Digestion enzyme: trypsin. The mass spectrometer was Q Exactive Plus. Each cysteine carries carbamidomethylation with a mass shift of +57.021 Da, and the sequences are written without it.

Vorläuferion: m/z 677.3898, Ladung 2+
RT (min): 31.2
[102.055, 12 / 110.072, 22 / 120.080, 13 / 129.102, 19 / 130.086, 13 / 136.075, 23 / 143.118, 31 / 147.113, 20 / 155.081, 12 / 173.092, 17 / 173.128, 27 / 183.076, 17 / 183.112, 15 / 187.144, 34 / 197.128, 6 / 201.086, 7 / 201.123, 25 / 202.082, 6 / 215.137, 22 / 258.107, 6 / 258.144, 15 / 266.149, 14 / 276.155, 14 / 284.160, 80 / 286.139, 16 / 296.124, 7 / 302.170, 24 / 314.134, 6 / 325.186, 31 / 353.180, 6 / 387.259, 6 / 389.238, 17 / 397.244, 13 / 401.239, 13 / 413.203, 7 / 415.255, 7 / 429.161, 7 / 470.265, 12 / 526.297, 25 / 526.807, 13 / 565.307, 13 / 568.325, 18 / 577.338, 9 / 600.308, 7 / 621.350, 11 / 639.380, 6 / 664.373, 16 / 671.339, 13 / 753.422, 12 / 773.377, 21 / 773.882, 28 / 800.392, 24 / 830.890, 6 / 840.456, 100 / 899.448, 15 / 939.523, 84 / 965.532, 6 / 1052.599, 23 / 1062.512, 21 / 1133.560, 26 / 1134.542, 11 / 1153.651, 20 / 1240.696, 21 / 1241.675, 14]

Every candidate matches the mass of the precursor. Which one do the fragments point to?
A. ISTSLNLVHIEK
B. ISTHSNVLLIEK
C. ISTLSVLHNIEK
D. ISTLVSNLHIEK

Answer D: ISTLVSNLHIEK. b and y ions matched in the spectrum: 12 for A, 11 for B, 15 for C and 17 for D.

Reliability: very strong
Explained peaks:
imm(E) 102.055
imm(H) 110.072
y1-H2O+ 129.102
y1-NH3+ 130.086
y1+ 147.113
a2+ 173.128
b2-H2O+ 183.112
internal-TL-CO 187.144
internal-TL-H2O 197.128
b2+ 201.123
internal-SN 202.082
internal-TL 215.137
y2-H2O+ 258.144
y2+ 276.155
b3-H2O+ 284.160
b3+ 302.170
a4+ 387.259
y3+ 389.238
b4-H2O+ 397.244
internal-STLV 401.239
b4+ 415.255
y8++ 470.265
y4+ 526.297
y9++ 526.807
y10-H2O++ 568.325
y5+ 639.380
y6+ 753.422
y7+ 840.456
y8+ 939.523
b9+ 965.532
y9+ 1052.599
y10+ 1153.651
y11+ 1240.696